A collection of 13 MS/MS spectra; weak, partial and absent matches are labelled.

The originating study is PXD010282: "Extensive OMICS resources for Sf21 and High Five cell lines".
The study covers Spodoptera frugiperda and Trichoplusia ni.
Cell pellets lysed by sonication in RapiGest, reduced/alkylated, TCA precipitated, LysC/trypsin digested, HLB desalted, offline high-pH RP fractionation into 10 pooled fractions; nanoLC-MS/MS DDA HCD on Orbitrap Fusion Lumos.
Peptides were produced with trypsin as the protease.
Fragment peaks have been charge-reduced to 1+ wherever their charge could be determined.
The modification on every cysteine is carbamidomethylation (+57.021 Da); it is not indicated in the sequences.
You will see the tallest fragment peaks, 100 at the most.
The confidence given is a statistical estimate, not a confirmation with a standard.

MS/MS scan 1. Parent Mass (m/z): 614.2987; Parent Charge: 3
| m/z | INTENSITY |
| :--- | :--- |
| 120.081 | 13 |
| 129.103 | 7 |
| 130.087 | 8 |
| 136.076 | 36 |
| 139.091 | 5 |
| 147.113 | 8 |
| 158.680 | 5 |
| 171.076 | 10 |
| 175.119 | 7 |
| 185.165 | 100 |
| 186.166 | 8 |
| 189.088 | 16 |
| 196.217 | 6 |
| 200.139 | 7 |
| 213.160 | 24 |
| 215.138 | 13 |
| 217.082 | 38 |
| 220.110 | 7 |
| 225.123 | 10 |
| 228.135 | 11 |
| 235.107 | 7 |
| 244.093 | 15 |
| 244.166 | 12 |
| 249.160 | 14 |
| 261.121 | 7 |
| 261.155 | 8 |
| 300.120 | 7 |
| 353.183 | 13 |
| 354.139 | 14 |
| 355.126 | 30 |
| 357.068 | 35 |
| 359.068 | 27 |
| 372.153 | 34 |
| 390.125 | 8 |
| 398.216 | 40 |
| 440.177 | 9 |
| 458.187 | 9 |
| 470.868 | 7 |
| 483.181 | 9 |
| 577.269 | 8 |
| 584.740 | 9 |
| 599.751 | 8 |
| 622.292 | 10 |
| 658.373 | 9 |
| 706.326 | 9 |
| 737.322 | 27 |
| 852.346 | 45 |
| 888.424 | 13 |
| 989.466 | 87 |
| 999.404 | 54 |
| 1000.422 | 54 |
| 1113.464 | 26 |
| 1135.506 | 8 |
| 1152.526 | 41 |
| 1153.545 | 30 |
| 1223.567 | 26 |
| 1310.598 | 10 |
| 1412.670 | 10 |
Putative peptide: IVSETSAYTDDFIHNK via the M+1 peak (0.99)
Bonds covered: 10 of 15; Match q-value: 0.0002; Source protein: Palmitoyltransferase (LOC113493490, A0A7E5VGB8)
Annotation: 147.113: y1; 261.155: y2; 398.216: y3; 888.424: y7; 989.466: y8; 1152.526: y9; 1223.567: y10; 1310.598: y11; 706.326: y12++; 213.160: b2; 129.103: y1-H2O; 130.087: y1-NH3; 1135.506: y9-NH3; 185.165: a2; 120.081: imm(F); 136.076: imm(Y); 186.166: a2 isotope

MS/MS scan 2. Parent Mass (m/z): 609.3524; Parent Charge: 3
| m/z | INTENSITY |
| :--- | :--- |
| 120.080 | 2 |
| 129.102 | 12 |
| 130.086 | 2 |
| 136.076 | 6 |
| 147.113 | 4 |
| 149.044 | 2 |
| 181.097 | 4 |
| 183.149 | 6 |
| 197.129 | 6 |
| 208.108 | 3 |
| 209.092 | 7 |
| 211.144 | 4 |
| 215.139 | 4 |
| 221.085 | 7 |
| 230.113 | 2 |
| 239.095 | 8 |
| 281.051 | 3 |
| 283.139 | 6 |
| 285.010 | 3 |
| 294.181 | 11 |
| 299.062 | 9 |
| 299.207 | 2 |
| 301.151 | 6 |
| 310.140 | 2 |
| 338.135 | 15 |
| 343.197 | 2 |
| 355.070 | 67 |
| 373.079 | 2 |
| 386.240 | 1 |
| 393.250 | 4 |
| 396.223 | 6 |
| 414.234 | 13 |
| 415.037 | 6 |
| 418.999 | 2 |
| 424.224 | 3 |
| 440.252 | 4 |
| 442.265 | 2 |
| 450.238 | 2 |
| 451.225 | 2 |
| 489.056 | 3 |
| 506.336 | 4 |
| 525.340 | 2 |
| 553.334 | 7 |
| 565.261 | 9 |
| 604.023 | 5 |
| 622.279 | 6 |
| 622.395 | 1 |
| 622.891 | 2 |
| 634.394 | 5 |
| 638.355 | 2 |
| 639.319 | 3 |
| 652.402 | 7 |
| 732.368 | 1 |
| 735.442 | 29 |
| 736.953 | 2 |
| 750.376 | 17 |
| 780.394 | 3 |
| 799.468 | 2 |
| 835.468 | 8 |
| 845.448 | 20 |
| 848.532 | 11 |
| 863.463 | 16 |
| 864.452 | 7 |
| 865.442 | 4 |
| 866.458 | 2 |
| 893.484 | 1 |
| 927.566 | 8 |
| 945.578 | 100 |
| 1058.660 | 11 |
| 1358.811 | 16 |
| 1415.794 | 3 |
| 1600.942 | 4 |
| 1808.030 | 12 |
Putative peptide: QPEIN(deam)GKLPLTQIVFK (0.90)
Precursor mass error: +0.2 ppm; Bonds covered: 12 of 15; Source protein: Prolyl endopeptidase (LOC113496371, A0A7E5VSN9)
Annotation: 147.113: y1; 294.181: y2; 393.250: y3; 197.129: y3++; 506.336: y4; 634.394: y5; 735.442: y6; 848.532: y7; 945.578: y8; 1058.660: y9; 622.395: y11++; 1358.811: y12; 1600.942: y14; 129.102: y1-H2O; 130.086: y1-NH3; 927.566: y8-H2O; 208.108: b2-H2O; 209.092: b2-NH3; 338.135: b3-NH3; 450.238: b4-H2O; 451.225: b4-NH3; 565.261: b5-H2O; 622.279: b6-H2O; 750.376: b7-H2O; 863.463: b8-H2O; 864.452: b8-NH3; 1415.794: b13-H2O; 183.149: int(LP-CO); 211.144: int(LP); 215.139: int(LT); 230.113: int(TQ); 299.207: int(GKL); 301.151: int(N(deam)GK); 343.197: int(LTQ); 414.234: int(IN(deam)GK); 440.252: int(PLTQ); 442.265: int(TQIV); 553.334: int(PLTQI); 652.402: int(PLTQIV); 120.080: imm(F); 622.891: y11++ isotope

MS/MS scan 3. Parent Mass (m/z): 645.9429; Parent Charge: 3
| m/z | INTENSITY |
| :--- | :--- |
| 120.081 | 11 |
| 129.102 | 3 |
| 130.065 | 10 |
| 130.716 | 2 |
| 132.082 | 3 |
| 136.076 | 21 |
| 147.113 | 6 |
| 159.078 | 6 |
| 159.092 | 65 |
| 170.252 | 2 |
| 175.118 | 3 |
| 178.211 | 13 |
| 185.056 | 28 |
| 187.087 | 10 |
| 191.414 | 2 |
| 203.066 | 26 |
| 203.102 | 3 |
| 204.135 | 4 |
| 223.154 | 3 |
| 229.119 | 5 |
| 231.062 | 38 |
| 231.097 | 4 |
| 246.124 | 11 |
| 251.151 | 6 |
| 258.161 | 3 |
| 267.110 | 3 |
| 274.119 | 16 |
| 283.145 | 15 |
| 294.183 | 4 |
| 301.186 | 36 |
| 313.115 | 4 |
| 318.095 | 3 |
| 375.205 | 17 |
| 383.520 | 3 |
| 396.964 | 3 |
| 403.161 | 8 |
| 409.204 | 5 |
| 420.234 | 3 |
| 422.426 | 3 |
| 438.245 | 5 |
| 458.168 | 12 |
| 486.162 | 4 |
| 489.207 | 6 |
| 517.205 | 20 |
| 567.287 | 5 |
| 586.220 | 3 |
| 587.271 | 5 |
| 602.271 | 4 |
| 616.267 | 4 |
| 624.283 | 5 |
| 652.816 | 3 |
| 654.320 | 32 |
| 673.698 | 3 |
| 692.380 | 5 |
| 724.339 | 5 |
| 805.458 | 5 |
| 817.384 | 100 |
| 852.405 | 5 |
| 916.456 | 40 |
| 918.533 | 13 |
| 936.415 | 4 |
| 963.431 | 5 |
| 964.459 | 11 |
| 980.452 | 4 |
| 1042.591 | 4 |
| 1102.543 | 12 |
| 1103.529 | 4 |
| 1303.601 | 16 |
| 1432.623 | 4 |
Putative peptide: DDSWESNWVYSEHPGK (0.99)
Precursor mass error: -0.1 ppm; Bonds covered: 13 of 15; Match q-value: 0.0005; Termini: one end was not made by the enzyme
Annotation: 147.113: y1; 204.135: y2; 301.186: y3; 438.245: y4; 567.287: y5; 654.320: y6; 817.384: y7; 409.204: y7++; 916.456: y8; 1102.543: y9; 1303.601: y11; 1432.623: y12; 231.062: b2; 318.095: b3; 129.102: y1-H2O; 420.234: y4-H2O; 486.162: b4-H2O; 203.066: a2; 246.124: int(SW-CO); 267.110: int(EH); 274.119: int(SW); 403.161: int(SWE); 517.205: int(WESN); 136.076: imm(Y); 159.092: imm(W)

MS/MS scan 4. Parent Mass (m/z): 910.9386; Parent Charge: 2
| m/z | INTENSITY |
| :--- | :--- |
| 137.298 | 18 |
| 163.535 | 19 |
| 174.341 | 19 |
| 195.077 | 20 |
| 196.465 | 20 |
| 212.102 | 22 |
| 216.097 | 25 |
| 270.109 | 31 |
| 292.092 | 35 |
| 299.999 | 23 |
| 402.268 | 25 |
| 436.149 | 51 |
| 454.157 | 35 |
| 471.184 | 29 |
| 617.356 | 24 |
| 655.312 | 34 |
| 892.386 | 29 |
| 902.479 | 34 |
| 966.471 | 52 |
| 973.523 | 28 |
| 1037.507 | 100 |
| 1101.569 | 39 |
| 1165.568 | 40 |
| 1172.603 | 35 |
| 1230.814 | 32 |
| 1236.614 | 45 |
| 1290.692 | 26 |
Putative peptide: NPDGSLAQAAMM(ox)QSALAK via the M+1 peak (0.55) or NPDGSLAQAAM(ox)MQSALAK via the M+1 peak (0.35)
The site of the modification is ambiguous.
Source protein: RNA helicase (LOC113504520, A0A7E5WQN6)
Annotation for the first candidate: 402.268: y4; 617.356: y6; 966.471: y9; 1037.507: y10; 1165.568: y11; 1236.614: y12; 212.102: b2; 471.184: b5; 655.312: b7; 1101.569: y11-CH4SO; 1172.603: y12-CH4SO; 195.077: b2-NH3; 454.157: b5-NH3; 216.097: int(QS); 270.109: int(PDG)

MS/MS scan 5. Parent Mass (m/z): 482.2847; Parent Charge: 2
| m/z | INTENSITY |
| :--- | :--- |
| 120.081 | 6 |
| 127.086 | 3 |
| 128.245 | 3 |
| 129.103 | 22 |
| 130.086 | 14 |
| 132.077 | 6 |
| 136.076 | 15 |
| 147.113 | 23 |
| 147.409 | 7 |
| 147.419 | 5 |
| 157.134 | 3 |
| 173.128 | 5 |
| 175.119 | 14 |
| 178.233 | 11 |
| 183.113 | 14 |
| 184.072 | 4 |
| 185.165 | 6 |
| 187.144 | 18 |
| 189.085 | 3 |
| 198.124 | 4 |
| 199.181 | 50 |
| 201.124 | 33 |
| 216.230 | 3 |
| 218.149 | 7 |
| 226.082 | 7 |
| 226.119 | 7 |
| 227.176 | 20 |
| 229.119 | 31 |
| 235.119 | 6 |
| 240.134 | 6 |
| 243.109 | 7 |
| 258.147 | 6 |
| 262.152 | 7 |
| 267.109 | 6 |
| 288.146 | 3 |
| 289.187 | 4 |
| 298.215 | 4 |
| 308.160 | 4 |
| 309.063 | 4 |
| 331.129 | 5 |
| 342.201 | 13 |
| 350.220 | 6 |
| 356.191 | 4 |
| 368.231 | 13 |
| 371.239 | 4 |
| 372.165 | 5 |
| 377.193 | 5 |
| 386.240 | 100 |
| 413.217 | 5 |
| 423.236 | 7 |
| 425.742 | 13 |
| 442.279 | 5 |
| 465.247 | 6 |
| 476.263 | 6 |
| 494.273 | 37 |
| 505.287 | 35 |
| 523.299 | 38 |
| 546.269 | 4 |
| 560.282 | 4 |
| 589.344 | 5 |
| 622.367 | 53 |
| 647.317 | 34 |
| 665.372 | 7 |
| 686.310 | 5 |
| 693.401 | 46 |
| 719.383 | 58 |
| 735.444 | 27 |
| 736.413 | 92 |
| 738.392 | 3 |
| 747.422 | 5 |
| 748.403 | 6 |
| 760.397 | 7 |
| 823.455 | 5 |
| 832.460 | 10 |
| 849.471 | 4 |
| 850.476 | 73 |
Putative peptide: LDIVHPAAK (0.99)
Precursor mass error: -0.1 ppm; Bonds covered: 8 of 8; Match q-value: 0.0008; Termini: one end was not made by the enzyme
Annotation: 147.113: y1; 218.149: y2; 289.187: y3; 386.240: y4; 523.299: y5; 262.152: y5++; 622.367: y6; 735.444: y7; 368.231: y7++; 850.476: y8; 425.742: y8++; 229.119: b2; 342.201: b3; 129.103: y1-H2O; 130.086: y1-NH3; 832.460: y8-H2O; 201.124: a2; 240.134: int(PAA); 350.220: int(IVH); 377.193: int(HPAA); 465.247: int(DIVH)

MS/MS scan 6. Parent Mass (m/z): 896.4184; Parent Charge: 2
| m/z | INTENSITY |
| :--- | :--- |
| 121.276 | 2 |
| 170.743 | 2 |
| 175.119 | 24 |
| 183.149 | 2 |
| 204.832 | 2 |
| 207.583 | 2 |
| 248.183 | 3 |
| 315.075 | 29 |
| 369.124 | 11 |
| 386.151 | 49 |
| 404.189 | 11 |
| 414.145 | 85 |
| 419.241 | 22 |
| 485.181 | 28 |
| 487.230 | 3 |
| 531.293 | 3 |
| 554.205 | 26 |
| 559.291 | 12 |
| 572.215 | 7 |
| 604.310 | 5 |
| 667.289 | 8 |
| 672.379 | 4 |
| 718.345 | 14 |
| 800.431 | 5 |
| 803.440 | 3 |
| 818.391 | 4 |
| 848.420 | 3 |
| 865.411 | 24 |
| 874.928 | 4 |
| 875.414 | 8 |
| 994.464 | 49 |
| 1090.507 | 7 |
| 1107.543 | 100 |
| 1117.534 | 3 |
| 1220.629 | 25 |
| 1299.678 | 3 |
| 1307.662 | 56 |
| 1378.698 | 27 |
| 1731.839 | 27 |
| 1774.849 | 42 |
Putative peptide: CGN(-nh3)VASILEFNTVNDR (0.75)
Annotation: 175.119: y1; 404.189: y3; 604.310: y5; 718.345: y6; 865.411: y7; 994.464: y8; 1107.543: y9; 1220.629: y10; 1307.662: y11; 1378.698: y12; 315.075: b3; 414.145: b4; 485.181: b5; 572.215: b6; 554.205: b6-H2O; 667.289: b7-H2O; 386.151: a4

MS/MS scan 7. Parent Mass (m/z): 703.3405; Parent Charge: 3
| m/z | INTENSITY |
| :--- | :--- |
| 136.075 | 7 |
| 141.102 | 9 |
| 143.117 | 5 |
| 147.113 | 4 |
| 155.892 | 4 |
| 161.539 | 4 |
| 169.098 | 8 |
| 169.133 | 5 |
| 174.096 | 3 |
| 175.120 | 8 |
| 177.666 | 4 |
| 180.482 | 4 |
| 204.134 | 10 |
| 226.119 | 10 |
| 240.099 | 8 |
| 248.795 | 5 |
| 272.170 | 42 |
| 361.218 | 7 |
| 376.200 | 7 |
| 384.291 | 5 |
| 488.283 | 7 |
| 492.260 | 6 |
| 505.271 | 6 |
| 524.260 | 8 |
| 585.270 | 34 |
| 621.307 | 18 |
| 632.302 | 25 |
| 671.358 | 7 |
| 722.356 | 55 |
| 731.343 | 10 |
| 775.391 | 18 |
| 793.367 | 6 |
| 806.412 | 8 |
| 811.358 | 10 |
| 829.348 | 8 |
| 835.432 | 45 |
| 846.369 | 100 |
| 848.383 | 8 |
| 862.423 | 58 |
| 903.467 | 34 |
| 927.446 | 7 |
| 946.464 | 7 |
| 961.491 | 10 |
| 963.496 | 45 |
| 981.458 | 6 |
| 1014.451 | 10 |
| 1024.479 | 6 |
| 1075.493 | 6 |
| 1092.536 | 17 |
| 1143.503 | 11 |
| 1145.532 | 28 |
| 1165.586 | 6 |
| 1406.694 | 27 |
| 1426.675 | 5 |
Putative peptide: RANSTSNDPAEQLTEMSVR via the M+2 peak (0.90)
Bonds covered: 10 of 18; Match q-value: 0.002; Source protein: Protein tramtrack, alpha isoform isoform X2 (LOC113492769, A0A7E5VD82)
Annotation: 175.120: y1; 361.218: y3; 492.260: y4; 621.307: y5; 722.356: y6; 835.432: y7; 963.496: y8; 1092.536: y9; 731.343: b7; 846.369: b8; 1014.451: b10; 1143.503: b11; 946.464: y8-NH3; 1075.493: y9-NH3; 829.348: b8-NH3; 141.102: int(PA-CO); 169.098: int(PA)

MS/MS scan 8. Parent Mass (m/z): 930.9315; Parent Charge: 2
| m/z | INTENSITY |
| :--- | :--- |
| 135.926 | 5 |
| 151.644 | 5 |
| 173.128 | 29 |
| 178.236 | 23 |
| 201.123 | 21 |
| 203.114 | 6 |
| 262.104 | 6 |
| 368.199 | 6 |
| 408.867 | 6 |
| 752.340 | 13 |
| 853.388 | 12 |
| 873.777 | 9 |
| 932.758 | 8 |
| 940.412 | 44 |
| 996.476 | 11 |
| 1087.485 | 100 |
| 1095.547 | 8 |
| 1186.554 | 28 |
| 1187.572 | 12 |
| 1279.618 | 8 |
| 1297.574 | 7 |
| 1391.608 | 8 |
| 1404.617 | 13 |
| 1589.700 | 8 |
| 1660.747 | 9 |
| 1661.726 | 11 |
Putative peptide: TVAGGAW(diox)VFSTTAASSCR (0.40)
Annotation: 752.340: y7; 853.388: y8; 940.412: y9; 1087.485: y10; 1186.554: y11; 1404.617: y12; 1589.700: y15; 1660.747: y16; 201.123: b2; 368.199: b5-H2O; 173.128: a2

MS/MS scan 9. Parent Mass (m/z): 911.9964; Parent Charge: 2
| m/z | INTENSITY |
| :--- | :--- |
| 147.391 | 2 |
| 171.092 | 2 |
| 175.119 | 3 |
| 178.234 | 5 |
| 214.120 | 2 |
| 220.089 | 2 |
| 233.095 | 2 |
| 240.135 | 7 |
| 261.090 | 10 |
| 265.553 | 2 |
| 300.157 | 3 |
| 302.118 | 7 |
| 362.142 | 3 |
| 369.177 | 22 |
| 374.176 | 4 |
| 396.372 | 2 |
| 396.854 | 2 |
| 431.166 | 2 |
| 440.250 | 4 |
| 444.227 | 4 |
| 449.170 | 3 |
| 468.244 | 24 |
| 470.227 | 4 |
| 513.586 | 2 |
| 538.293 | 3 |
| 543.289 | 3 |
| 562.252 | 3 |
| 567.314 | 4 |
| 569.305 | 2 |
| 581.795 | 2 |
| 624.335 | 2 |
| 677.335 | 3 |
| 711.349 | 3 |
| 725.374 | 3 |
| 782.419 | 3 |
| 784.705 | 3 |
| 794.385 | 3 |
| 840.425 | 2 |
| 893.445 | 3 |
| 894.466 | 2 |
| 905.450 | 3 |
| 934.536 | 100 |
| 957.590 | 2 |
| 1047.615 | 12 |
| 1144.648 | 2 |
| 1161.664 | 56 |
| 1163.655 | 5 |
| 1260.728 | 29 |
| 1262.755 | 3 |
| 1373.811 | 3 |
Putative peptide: STMELVNIPSIVSIYR via the M+1 peak (0.90)
Bonds covered: 7 of 15; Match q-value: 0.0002; Source protein: 2-aminoethanethiol dioxygenase (LOC113495500, A0A7E5VP18)
Annotation: 175.119: y1; 538.293: y4; 934.536: y8; 1047.615: y9; 1161.664: y10; 1260.728: y11; 1373.811: y12; 449.170: b4; 562.252: b5; 1144.648: y10-NH3; 302.118: b3-H2O; 214.120: int(VN); 233.095: int(TM); 261.090: int(ME); 374.176: int(MEL)

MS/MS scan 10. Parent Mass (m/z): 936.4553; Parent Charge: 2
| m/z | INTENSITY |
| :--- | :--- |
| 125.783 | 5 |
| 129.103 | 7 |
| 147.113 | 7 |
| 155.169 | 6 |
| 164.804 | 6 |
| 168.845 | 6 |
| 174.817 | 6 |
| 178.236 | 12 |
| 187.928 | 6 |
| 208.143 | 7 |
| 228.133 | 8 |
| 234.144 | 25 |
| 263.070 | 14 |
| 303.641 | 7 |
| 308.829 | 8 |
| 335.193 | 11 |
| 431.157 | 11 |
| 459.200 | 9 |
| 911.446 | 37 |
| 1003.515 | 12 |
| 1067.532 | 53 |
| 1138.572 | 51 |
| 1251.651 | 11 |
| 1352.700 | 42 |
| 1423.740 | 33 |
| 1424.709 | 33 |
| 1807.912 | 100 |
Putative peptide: M(ox)DSVATLAGVPNTELTSK with a sodium ion in place of a proton (+21.982 Da) (unlocalised) (0.90)
Source protein: Probable elongation factor 1-delta isoform X1 (LOC113496314, A0A7E5VSF0)
Annotation: 147.113: y1; 234.144: y2; 335.193: y3; 911.446: y8; 1067.532: y10; 1138.572: y11; 1251.651: y12; 1352.700: y13; 1423.740: y14; 263.070: b2; 129.103: y1-H2O; 431.157: b4-H2O; 228.133: int(AGV)

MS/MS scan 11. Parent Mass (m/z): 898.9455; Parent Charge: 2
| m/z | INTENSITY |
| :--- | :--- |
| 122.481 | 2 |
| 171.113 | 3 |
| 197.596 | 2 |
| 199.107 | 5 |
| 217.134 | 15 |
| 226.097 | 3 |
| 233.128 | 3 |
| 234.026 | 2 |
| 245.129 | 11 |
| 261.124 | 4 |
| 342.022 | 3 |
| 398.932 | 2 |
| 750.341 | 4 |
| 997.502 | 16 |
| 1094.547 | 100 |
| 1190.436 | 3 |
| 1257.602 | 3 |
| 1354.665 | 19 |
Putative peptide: PTPFPYPPPQSNEPTK (0.90)
Precursor mass error: -0.9 ppm; Bonds covered: 5 of 15; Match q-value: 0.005
Annotation: 997.502: y9; 1094.547: y10; 1257.602: y11; 1354.665: y12; 199.107: b2; 171.113: a2; 217.134: int(PF-CO); 233.128: int(PY-CO); 245.129: int(PF); 261.124: int(PY)

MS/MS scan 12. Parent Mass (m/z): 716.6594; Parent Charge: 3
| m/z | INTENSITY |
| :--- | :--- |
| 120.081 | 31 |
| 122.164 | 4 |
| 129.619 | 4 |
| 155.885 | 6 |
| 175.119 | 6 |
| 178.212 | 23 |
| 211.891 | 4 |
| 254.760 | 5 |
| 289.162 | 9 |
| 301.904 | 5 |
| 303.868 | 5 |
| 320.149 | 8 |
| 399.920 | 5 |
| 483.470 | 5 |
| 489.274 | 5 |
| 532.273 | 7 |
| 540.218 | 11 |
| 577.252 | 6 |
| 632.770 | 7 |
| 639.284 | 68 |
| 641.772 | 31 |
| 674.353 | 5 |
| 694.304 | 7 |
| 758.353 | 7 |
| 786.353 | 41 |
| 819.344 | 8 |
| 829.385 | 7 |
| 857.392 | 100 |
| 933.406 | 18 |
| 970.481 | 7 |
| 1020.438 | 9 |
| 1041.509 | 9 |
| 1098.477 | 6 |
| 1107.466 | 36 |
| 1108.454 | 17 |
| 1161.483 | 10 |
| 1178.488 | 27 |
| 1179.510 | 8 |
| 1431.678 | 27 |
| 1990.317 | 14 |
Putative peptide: RN(-nh3)GDNVFAIASSNNQCQGGR (0.35) or RNGDN(-nh3)VFAIASSNNQCQGGR (0.35)
The site of the modification is ambiguous.
Annotation for the first candidate: 175.119: y1; 289.162: y3; 577.252: y5; 819.344: y7; 933.406: y8; 1020.438: y9; 1107.466: y10; 1178.488: y11; 540.218: b5; 639.284: b6; 320.149: b6++; 786.353: b7; 857.392: b8; 970.481: b9; 1041.509: b10; 1161.483: y11-NH3; 120.081: imm(F)

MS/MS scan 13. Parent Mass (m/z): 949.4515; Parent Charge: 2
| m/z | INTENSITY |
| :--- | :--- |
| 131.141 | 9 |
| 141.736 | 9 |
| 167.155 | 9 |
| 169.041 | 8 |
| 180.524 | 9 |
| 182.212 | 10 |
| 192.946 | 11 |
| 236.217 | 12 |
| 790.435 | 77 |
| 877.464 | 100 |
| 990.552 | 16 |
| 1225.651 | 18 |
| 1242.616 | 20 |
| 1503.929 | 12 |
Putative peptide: NTNNNDSFISPSSSALTK via the M+1 peak (0.60)
Annotation: 790.435: y8; 877.464: y9; 990.552: y10